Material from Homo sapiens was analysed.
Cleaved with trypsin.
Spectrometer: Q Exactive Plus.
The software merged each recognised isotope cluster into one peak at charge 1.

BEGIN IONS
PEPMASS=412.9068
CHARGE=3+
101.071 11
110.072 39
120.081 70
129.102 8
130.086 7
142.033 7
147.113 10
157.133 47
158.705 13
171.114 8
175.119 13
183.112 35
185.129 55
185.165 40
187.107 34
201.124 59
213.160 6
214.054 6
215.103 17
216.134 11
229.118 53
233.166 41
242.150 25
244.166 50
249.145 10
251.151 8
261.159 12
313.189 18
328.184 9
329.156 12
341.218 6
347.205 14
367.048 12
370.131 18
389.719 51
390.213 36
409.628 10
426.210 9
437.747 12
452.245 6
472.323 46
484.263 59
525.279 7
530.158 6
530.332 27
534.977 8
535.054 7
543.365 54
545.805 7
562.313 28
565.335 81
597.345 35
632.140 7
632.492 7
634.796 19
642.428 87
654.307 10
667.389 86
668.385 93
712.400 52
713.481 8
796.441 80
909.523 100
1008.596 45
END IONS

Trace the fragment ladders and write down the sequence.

The precursor appears at m/z 412.9068 with charge 3+; its neutral mass is 1235.699 Da.

Start at 19.018 (water plus a proton) and follow the y series from the C-terminus:
y1 175.119: +156.101 = R
y3 347.205: +172.086 = a mass that would fit A + T
y4 484.263: +137.058 = H
y5 597.345: +113.082 = L/I
y6 668.385: +71.040 = A
y7 796.441: +128.056 = Q
y8 909.523: +113.082 = L/I
y9 1008.596: +99.073 = V
Last y ion to whole peptide (MH+): 228.11 = a mass that would fit D + L/I, or E + V, or M + P

b series | from N-terminus | start H+ (1.007):
b2 229.118: +228.111 = a mass that would fit D + L/I, or E + V, or M + P
b3 328.184: +99.066 = V

Together the steps give <gap 228.111>VLQALH<gap 172.086>R, with each open stretch written as its mass. L = Leu or Ile.

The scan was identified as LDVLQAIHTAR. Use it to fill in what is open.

Gap 228.111 -> LD (228.111)
Gap 172.086 -> TA (172.085)
Calculated mass 1235.699 Da; observed 1235.699 Da.

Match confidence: 99%
Fragment assignments:
101.071  immonium Q
110.072  immonium H
175.119  y1
201.124  a2
229.118  b2
313.189  int. LQA
328.184  b3
341.218  int. VLQ
347.205  y3
389.719  y7-18^2
390.213  y7-17^2
484.263  y4
562.313  y10^2
597.345  y5
668.385  y6
796.441  y7
909.523  y8
1008.596  y9